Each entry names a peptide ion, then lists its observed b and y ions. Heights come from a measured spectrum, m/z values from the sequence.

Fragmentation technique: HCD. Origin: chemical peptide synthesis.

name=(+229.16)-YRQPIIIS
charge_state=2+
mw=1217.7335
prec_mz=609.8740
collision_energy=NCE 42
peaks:
(106.050,2%) (y1)
(219.134,10%) (y2)
(387.727,52%) (b4^2)
(393.234,6%) (b1)
(444.269,100%) (b5^2)
(500.811,42%) (b6^2)
(549.335,24%) (b2)
(557.353,7%) (b7^2)
(677.393,5%) (b3)
(774.446,3%) (b4)
(887.530,27%) (b5)
(1000.614,11%) (b6)
END

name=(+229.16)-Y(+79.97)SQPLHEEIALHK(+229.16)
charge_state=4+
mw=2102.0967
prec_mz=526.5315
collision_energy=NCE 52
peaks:
(257.171,28%) (y2^2)
(376.276,100%) (y1)
(473.200,34%) (b1)
(513.335,39%) (y2)
(518.247,8%) (b6^2)
(560.232,27%) (b2)
(582.768,7%) (b7^2)
(626.419,8%) (y3)
(688.290,69%) (b3)
(697.456,7%) (y4)
(785.343,7%) (b4)
(898.427,26%) (b5)
END

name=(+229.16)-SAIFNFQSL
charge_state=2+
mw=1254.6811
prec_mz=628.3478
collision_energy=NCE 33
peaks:
(132.102,10%) (y1)
(219.134,24%) (y2)
(317.202,2%) (b1)
(347.193,4%) (y3)
(388.239,14%) (b2)
(501.323,72%) (b3)
(648.392,44%) (b4)
(762.435,100%) (b5)
(909.503,30%) (b6)
(1037.562,10%) (b7)
END

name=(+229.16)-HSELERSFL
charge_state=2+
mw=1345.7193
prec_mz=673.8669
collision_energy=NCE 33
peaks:
(279.170,20%) (y2)
(367.229,88%) (b1)
(413.219,8%) (b5^2)
(454.261,20%) (b2)
(491.269,88%) (b6^2)
(522.303,52%) (y4)
(534.785,36%) (b7^2)
(583.304,48%) (b3)
(608.320,60%) (b8^2)
(651.346,16%) (y5)
(696.388,32%) (b4)
(764.430,44%) (y6)
(825.430,52%) (b5)
(893.473,16%) (y7)
(980.505,100%) (y8)
END

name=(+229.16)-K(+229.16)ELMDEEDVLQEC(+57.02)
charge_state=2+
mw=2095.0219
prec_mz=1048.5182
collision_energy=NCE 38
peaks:
(179.048,18%) (y1)
(308.091,3%) (y2)
(436.150,1%) (y3)
(587.428,5%) (b1)
(602.836,6%) (b6^2)
(667.357,7%) (b7^2)
(716.471,5%) (b2)
(724.871,100%) (b8^2)
(774.405,11%) (b9^2)
(829.555,3%) (b3)
(830.947,2%) (b10^2)
(960.595,1%) (b4)
(1075.622,5%) (b5)
(1204.665,1%) (b6)
(1333.707,1%) (b7)
(1448.734,8%) (b8)
(1547.803,1%) (b9)
END